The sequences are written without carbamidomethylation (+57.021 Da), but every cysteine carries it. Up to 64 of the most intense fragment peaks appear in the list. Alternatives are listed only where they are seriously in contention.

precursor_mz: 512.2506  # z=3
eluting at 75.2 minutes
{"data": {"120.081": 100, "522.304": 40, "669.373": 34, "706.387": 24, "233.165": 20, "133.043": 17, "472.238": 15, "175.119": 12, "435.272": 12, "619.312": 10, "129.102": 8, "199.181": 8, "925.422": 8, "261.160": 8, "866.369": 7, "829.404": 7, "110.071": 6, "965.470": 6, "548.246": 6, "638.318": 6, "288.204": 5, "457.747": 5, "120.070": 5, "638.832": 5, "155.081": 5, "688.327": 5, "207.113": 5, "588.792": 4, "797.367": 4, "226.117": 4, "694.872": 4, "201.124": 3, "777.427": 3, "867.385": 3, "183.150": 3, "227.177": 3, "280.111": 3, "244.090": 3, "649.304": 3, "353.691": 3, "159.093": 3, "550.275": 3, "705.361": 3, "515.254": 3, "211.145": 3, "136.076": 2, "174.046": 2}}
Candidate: KEDVFSCFSFLR - very strong
Intensity explained: 64%; Bond coverage: 8 of 11; Taxon: Mus musculus; Measured neutral mass: 1533.730 Da; Residues whose order the peaks leave open: K1-V4
Interpreted peaks:
imm F: 120.08
imm C(cam): 133.04
y1: 175.12
internal FL-CO: 233.17
internal FL: 261.16
y2: 288.20
y3: 435.27
b4: 472.24
y4: 522.30
b5: 619.31
y5: 669.37
b6-H2O: 688.33
y6: 829.40
b7: 866.37

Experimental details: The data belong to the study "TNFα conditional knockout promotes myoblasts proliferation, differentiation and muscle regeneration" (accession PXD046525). The biological source of the sample is Mus musculus. Experimental condition: material: primary myoblasts; genotype: floxed control (Tnf flox); time: 2 days differentiation; extract: cytoplasmic protein fraction. enzyme=trypsin. Instrument used: Orbitrap Exploris 480. Fragmentation used: HCD.